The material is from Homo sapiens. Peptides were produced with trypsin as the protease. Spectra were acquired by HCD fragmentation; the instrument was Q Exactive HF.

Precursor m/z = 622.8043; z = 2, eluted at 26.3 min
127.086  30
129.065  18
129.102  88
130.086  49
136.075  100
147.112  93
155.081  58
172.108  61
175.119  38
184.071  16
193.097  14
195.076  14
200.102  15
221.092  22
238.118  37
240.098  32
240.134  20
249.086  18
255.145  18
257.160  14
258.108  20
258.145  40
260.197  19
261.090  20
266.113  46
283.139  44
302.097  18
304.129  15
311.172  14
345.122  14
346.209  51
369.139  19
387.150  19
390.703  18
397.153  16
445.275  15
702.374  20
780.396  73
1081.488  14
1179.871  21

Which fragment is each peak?
147.112 y1, 346.209 y3, 445.275 y4, 702.374 y6, 155.081 b1, 283.139 b2, 129.102 y1-18, 130.086 y1-17, 257.160 y2-18, 258.145 y2-17, 266.113 b2-17, 397.153 b3-17, 127.086 a1, 255.145 a2, 369.139 int. EEQ-18, 387.150 int. EEQ

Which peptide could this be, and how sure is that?
[+26.0157]-QQMEEQVAQK [85%]

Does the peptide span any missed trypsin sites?
Missed cleavages: none.

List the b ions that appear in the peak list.
b1 and b2.